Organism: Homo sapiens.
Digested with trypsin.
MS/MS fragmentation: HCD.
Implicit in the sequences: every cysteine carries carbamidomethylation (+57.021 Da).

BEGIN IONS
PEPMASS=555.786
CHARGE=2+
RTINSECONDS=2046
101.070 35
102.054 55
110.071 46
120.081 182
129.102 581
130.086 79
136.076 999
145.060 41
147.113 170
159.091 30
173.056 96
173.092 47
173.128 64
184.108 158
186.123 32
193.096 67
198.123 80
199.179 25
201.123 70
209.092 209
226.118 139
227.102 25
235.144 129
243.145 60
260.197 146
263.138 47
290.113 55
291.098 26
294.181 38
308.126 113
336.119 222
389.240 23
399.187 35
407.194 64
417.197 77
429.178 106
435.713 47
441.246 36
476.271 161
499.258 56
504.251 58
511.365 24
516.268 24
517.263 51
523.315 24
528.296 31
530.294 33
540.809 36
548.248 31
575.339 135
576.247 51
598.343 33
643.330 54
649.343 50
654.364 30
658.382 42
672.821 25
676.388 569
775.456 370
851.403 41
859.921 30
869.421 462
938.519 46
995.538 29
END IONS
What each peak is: 147.113 y1, 260.197 y2, 389.240 y3, 476.271 y4, 575.339 y5, 676.388 y6, 775.456 y7, 938.519 y8, 995.538 y9, 173.056 b2, 336.119 b3, 129.102 y1-H2O, 130.086 y1-NH3, 658.382 y6-H2O, 145.060 a2, 308.126 a3, 173.128 internal VT-CO, 201.123 internal VT, 235.144 internal YV-CO, 263.138 internal YV, 417.197 internal TVSE, 102.054 Imm-E, 136.076 Imm-Y
Sequences that fit:
1) N[Deamidated]GYVTVSEIK (0.99)
Mods: deamidation on N1
Calculated monoisotopic mass: 1109.5605 Da
Protein's organism: Homo sapiens
Order not fixed by the main ion series: none